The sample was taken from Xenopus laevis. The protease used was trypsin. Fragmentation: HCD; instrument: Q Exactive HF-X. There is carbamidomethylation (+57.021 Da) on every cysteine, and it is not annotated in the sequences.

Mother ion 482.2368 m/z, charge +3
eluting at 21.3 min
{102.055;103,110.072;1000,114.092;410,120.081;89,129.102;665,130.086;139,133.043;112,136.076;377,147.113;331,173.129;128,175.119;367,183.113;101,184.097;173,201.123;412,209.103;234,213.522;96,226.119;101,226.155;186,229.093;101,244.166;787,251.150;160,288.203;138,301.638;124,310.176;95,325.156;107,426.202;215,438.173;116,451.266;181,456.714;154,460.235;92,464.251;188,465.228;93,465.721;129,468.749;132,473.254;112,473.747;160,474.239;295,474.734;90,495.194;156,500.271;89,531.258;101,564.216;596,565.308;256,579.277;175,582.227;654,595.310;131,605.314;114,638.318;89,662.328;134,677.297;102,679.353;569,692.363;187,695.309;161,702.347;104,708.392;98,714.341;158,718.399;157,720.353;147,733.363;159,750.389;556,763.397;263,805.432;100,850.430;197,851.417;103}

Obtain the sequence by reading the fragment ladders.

For the precursor at m/z 482.2368 in charge state 3+, the neutral mass is 1443.689 Da.

Start at 19.018 (water plus a proton) and follow the y series from the C-terminus:
y1 175.119: +156.101 = R
y2 288.203: +113.084 = L/I
y3 451.266: +163.063 = Y
y4 565.308: +114.042 = N
y5 679.353: +114.045 = N
y6 750.389: +71.036 = A
The gap from the last y ion to the whole peptide (MH+) is 694.31, which corresponds to a stretch of undetermined residues

For the b series, read from the N-terminus and start from a proton (1.007):
b2 209.103: +208.096 = a gap (could be A + H, in either order)
b4 438.173: +229.070 = a gap (could be D + N, in either order)
b5 495.194: +57.021 = G
b6 582.227: +87.033 = S
b7 695.309: +113.082 = L/I

Result: <gap 208.096><gap 229.070>GSLANNYLR, incomplete where a mass is shown. Leu and Ile weigh the same, so both are written L.

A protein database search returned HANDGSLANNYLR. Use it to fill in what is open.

HA weighs 208.096, for the gap of 208.096.
ND weighs 229.070, for the gap of 229.070.
The whole peptide comes to 1443.685 Da, against 1443.689 measured.

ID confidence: almost certain, 99%
Identified fragments:
  175.119 y1
  288.203 y2
  451.266 y3
  565.308 y4
  679.353 y5
  750.389 y6
  209.103 b2
  438.173 b4
  495.194 b5
  582.227 b6
  695.309 b7
  662.328 y5-NH3
  733.363 y6-NH3
  564.216 b6-H2O
  677.297 b7-H2O
  173.129 internal SL-CO
  183.113 internal SL-H2O
  201.123 internal SL
  229.093 internal NN
  110.072 H immonium
  136.076 Y immonium